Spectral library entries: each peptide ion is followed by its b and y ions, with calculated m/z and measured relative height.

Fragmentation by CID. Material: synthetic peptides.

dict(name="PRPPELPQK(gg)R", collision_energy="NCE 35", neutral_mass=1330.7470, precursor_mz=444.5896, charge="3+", ms2=[(175.1190, 10, "y1"), (254.1611, 70, "b2"), (289.1583, 70, "b5^2+"), (321.6877, 999, "y4^2+"), (345.7003, 260, "b6^2+"), (378.2298, 130, "y5^2+"), (394.2267, 50, "b7^2+"), (417.2568, 50, "y2"), (458.2560, 20, "b8^2+"), (539.8038, 110, "y8^2+"), (545.3154, 70, "y3"), (577.3093, 220, "b5"), (579.3250, 30, "b9^2+"), (642.3682, 350, "y4"), (690.3933, 340, "b6")])

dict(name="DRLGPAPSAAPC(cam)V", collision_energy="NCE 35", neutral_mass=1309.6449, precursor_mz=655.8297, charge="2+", ms2=[(272.1353, 10, "b2"), (278.1169, 40, "y2"), (375.1697, 649, "y3"), (385.2194, 20, "b3"), (442.2408, 20, "b4"), (446.2068, 80, "y4"), (517.2439, 50, "y5"), (597.2902, 190, "b12^2+"), (598.3162, 80, "y12^2+"), (610.3307, 190, "b6"), (701.3287, 160, "y7"), (794.4155, 30, "b8"), (865.4526, 110, "b9"), (869.4186, 20, "y9"), (926.4400, 30, "y10"), (936.4897, 999, "b10"), (1039.5240, 30, "y11")])

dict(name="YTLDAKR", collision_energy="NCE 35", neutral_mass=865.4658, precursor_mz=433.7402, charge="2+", ms2=[(175.1190, 80, "y1"), (245.1426, 10, "y4^2+"), (265.1183, 270, "b2"), (301.6847, 310, "y5^2+"), (303.2139, 40, "y2"), (352.2085, 330, "y6^2+"), (374.2510, 230, "y3"), (489.2780, 430, "y4"), (493.2293, 60, "b4"), (564.2664, 10, "b5"), (602.3621, 999, "y5"), (703.4097, 150, "y6")])

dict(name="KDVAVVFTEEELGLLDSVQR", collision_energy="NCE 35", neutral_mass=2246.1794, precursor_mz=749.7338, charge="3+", ms2=[(244.1292, 20, "b2"), (245.1426, 10, "y4^2+"), (303.1775, 120, "y2"), (343.1976, 30, "b3"), (359.1981, 40, "y6^2+"), (380.2236, 10, "b7^2+"), (402.2459, 150, "y3"), (414.2347, 30, "b4"), (415.7402, 30, "y7^2+"), (444.2509, 30, "y8^2+"), (489.2780, 400, "y4"), (495.2687, 50, "b9^2+"), (500.7929, 90, "y9^2+"), (513.3031, 160, "b5"), (559.7900, 90, "b10^2+"), (565.3142, 50, "y10^2+"), (604.3049, 999, "y5"), (612.3715, 150, "b6"), (624.3113, 120, "b11^2+"), (629.8355, 70, "y11^2+"), (680.8534, 140, "b12^2+"), (694.3568, 120, "y12^2+"), (709.3641, 300, "b13^2+"), (717.3890, 819, "y6"), (759.4399, 80, "b7"), (765.9061, 380, "b14^2+"), (818.4149, 140, "y14^2+"), (822.4482, 869, "b15^2+"), (830.4730, 250, "y7"), (860.4876, 90, "b8"), (867.9491, 190, "y15^2+"), (879.9617, 430, "b16^2+"), (887.4945, 460, "y8"), (917.4833, 100, "y16^2+"), (923.4777, 370, "b17^2+"), (953.0018, 60, "y17^2+"), (973.0118, 330, "b18^2+"), (989.5302, 70, "b9"), (1000.5786, 130, "y9"), (1002.5360, 160, "y18^2+"), (1037.0411, 529, "b19^2+"), (1060.0496, 150, "y19^2+"), (1118.5729, 30, "b10"), (1129.6212, 20, "y10"), (1247.6154, 50, "b11"), (1258.6637, 10, "y11"), (1360.6995, 30, "b12"), (1417.7209, 30, "b13"), (1530.8051, 10, "b14")])

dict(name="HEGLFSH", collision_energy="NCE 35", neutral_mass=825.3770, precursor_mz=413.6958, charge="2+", ms2=[(156.0768, 567, "y1"), (243.1088, 209, "y2"), (267.1088, 567, "b2"), (324.1302, 134, "b3"), (336.1610, 134, "b6^2+"), (345.1663, 60, "y6^2+"), (390.1772, 224, "y3"), (437.2143, 119, "b4"), (503.2613, 45, "y4"), (560.2827, 999, "y5"), (584.2827, 268, "b5"), (671.3148, 656, "b6"), (689.3253, 477, "y6")])

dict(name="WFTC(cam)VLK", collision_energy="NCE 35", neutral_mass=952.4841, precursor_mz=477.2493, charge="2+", ms2=[(147.1128, 10, "y1"), (260.1969, 30, "y2"), (334.1550, 310, "b2"), (435.2027, 20, "b3"), (519.2960, 50, "y4"), (620.3436, 999, "y5"), (694.3018, 20, "b5"), (767.4120, 220, "y6"), (807.3858, 60, "b6")])

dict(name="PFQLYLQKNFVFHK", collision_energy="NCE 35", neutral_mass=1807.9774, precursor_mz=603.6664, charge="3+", ms2=[(216.1237, 10, "y3^2+"), (245.1284, 110, "b2"), (265.6579, 20, "y4^2+"), (284.1717, 20, "y2"), (339.1921, 20, "y5^2+"), (373.1870, 160, "b3"), (396.2136, 50, "y6^2+"), (431.2401, 60, "y3"), (460.2610, 40, "y7^2+"), (486.2711, 80, "b4"), (509.7896, 50, "b8^2+"), (524.2903, 50, "y8^2+"), (530.3085, 100, "y4"), (566.8111, 370, "b9^2+"), (580.8324, 130, "y9^2+"), (640.3453, 50, "b10^2+"), (649.3344, 100, "b5"), (662.3641, 210, "y10^2+"), (677.3770, 70, "y5"), (689.8795, 10, "b11^2+"), (718.9061, 390, "y11^2+"), (762.4185, 110, "b6"), (763.4138, 60, "b12^2+"), (782.9354, 999, "y12^2+"), (791.4199, 190, "y6"), (831.9432, 200, "b13^2+"), (856.4696, 539, "y13^2+"), (890.4771, 80, "b7"), (919.5148, 60, "y7"), (1018.5720, 30, "b8"), (1047.5735, 20, "y8")])

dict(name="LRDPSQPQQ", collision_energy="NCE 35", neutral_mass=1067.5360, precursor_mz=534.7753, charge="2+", ms2=[(270.1924, 60, "b2"), (275.1350, 10, "y2"), (372.1878, 859, "y3"), (385.2194, 40, "b3"), (461.7407, 70, "b8^2+"), (482.2722, 60, "b4"), (500.2463, 20, "y4"), (569.3042, 40, "b5"), (684.3311, 30, "y6"), (697.3628, 999, "b6"), (799.3581, 110, "y7"), (922.4741, 170, "b8")])

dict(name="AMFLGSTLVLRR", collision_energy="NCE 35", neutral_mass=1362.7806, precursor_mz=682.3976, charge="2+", ms2=[(203.0849, 104, "b2"), (331.2201, 42, "y2"), (350.1533, 500, "b3"), (379.2558, 62, "y6^2+"), (422.7718, 62, "y7^2+"), (444.3041, 146, "y3"), (451.2825, 166, "y8^2+"), (463.2374, 42, "b4"), (507.8246, 312, "y9^2+"), (520.2588, 62, "b5"), (543.3726, 125, "y4"), (581.3588, 791, "y10^2+"), (607.2908, 62, "b6"), (646.8790, 250, "y11^2+"), (656.4566, 166, "y5"), (757.5043, 104, "y6"), (821.4226, 42, "b8"), (844.5363, 104, "y7"), (901.5578, 375, "y8"), (920.4910, 62, "b9"), (1014.6418, 125, "y9"), (1033.5751, 21, "b10"), (1161.7102, 125, "y10"), (1189.6761, 999, "b11")])